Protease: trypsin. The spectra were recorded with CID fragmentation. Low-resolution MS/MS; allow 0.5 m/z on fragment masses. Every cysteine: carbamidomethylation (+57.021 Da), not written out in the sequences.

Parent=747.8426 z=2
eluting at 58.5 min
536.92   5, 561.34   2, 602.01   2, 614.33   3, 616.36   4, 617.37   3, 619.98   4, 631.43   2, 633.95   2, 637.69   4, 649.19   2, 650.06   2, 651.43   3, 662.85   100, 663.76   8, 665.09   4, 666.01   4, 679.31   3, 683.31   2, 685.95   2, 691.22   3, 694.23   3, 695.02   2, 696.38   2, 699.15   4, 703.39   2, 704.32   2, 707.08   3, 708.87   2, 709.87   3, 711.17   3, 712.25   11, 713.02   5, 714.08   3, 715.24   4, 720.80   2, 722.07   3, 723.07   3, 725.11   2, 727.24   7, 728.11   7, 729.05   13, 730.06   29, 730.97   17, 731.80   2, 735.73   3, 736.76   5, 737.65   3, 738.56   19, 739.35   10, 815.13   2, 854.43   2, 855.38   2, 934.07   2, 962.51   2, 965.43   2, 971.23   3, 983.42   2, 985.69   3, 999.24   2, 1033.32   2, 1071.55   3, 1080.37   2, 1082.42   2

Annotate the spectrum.
y5: 561.34
y8 +CED: 965.43
y9 +D: 1080.37
y11 2+ +PF: 662.85
b9: 1033.32
precursor-H2O 2+: 738.56

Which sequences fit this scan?
1. GLPFDCEDVDISK (prob. 98%)

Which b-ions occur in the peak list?
b9.

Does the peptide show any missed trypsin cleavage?
Zero missed sites.